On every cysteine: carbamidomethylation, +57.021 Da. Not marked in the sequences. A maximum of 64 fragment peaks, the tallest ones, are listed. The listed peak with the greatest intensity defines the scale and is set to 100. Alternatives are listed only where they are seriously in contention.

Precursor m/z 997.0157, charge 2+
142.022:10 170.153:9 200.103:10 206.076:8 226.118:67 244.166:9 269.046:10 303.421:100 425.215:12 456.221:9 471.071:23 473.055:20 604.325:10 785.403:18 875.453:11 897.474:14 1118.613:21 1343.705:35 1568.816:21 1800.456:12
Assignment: AQPQPQPQPQAQPQPQPK, fairly confident
Mods: none | Elemental formula: C87H137N27O27 | Explained intensity: 24% | Bond coverage: 4 of 17 | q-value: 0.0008 | Source protein: Uncharacterized protein (Dvir\GJ26164, A0A0Q9WQJ8) | Position in protein: 491-508 | Species: Drosophila virilis | Precursor neutral mass: 1992.017 Da | Order not fixed by the main ion series: A1-Q2, P3-Q4, P5-Q6, P7-Q16, P17-K18
Ions assigned: 1343.705 [y12+]; 1568.816 [y14+]; 897.474 [y16++]; 425.215 [b4+]; 200.103 [b2+]; 244.166 [y2+]

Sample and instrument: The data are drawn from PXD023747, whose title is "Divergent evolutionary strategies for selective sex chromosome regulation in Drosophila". Taxon: Drosophila virilis. Recorded for this sample: treatment: FLAG pull-down of MSL2vir-FLAG; extract: anti-FLAG affinity purification, on-bead tryptic digest. Proteolysis: trypsin. The peptide ions were fragmented by HCD; the mass spectrometer was Q Exactive HF.